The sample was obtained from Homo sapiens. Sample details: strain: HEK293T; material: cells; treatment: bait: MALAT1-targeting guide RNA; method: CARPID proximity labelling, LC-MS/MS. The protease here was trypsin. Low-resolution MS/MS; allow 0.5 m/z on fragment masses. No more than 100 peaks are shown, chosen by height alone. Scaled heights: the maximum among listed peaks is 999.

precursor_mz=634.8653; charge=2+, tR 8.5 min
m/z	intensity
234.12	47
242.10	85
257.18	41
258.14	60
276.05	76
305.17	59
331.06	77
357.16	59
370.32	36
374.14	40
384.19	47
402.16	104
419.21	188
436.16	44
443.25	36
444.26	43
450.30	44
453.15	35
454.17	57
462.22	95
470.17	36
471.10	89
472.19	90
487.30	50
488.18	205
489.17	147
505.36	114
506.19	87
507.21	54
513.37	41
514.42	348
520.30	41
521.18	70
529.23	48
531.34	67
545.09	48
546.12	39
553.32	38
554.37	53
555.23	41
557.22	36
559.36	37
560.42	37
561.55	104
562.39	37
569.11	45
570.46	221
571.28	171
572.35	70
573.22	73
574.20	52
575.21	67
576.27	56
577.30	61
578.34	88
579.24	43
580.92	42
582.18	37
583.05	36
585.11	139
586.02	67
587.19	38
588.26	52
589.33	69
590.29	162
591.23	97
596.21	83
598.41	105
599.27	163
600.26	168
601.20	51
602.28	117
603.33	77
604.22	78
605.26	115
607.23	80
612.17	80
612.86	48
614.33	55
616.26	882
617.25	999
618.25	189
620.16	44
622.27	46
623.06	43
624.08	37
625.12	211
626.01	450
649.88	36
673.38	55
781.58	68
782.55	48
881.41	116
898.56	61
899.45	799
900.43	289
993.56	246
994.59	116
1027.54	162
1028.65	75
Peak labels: b2 at 242.10 | y2-H2O at 258.14 | y2 at 276.05 | b3 at 370.32 | y3-NH3 at 374.14 | y4-H2O at 470.17 | y4-NH3 at 471.10 | y4 at 488.18 | y9++ at 514.42 | b5-H2O or y10++ at 578.34 | y5-NH3 at 599.27 | y5 at 616.26 | precursor-H2O++ at 626.01 | y6 at 673.38 | b7 at 781.58 | y8-H2O at 881.41 | y8 at 899.45 | y8 13C at 900.43 | b9 at 993.56 | b9 13C at 994.59 | y9 at 1027.54 | y9 13C at 1028.65
Assignment: IKKPEGKPDQ[Deamidated]K
Assignment confidence: 0.95
Other possibilities: none
Mods: deamidation on Q10; Chemical formula: C56H97N15O18; Theoretical neutral mass: 1267.7136 Da; Precursor error: +1.9 ppm; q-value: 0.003; Protein: Matrin-3 (MATR3, P43243); Residues: 477-487; Species: Homo sapiens; Observed mass: 1267.716 Da; Stretches of unproven order: I1-K2, P4-E5, P8-D9, Q10-K11